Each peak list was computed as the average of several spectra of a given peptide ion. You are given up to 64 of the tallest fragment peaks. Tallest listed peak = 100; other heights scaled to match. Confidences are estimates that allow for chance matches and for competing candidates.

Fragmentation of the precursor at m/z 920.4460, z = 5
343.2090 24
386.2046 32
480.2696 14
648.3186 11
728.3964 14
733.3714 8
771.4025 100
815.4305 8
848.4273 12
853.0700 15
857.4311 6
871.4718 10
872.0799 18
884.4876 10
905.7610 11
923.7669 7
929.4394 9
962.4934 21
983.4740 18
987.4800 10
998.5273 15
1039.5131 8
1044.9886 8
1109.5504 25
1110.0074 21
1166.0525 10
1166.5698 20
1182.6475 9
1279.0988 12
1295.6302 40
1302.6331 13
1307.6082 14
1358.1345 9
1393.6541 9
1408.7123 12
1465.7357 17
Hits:
  TIDRIESFFGELGFTVATGPEIEDDYHNFDALNIPGHHPAR	confident
Formula: C207H301N55O65
Order not shown by the fragments: T1-E6, F9-E11, F14-T15, P20-E21, I22-E23, D25-Y26, H27-D30, A31-L32, P35-H37, P39-R41
Peak labels:
ion	m/z
y3	343.2090
y7 2+	386.2046
y4	480.2696
b11 2+	648.3186
b6	728.3964
b13 2+	733.3714
y7	771.4025
b7	815.4305
y15 2+	848.4273
y22 3+	853.0700
b15 2+	857.4311
y23 3+	872.0799
y8	884.4876
y24 3+	905.7610
y25 3+	929.4394
b8	962.4934
y17 2+	987.4800
y9	998.5273
y18 2+	1044.9886
y20 2+	1166.0525
y20 2+ iso1	1166.5698
y11	1182.6475
y22 2+	1279.0988
b11	1295.6302
y23 2+	1307.6082
y24 2+	1358.1345
y25 2+	1393.6541
b12	1408.7123
b13	1465.7357

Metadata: The specimen is from Escherichia coli. Fragmentation mode: HCD.